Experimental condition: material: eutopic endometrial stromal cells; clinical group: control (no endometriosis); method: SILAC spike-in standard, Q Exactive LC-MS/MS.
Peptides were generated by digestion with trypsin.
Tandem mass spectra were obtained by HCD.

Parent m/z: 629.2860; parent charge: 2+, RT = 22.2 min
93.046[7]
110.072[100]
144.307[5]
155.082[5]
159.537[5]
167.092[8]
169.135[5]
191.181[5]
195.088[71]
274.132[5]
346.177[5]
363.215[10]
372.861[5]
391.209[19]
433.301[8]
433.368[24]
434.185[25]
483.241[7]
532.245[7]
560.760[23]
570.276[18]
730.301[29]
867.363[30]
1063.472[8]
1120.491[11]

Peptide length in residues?
12 residues long.

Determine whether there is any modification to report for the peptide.
Yes, the peptide is modified: carbamidomethylation on C6.

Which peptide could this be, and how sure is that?
HGPVHC[Carbamidomethyl]SHGGGR
ID confidence: high
Close rivals: none

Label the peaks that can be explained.
110.07  imm. H
155.08  internal GP
167.09  a2
195.09  b2
274.13  b3-H2O
346.18  y4
363.22  a4
391.21  b4
434.19  y8^2
483.24  y5
532.25  y10^2
560.76  y11^2
570.28  y6
730.30  y7
867.36  y8
1063.47  y10
1120.49  y11

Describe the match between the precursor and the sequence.
With a calculated m/z of 629.2863, the error comes to -0.5 ppm.

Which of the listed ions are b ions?
b2 and b4.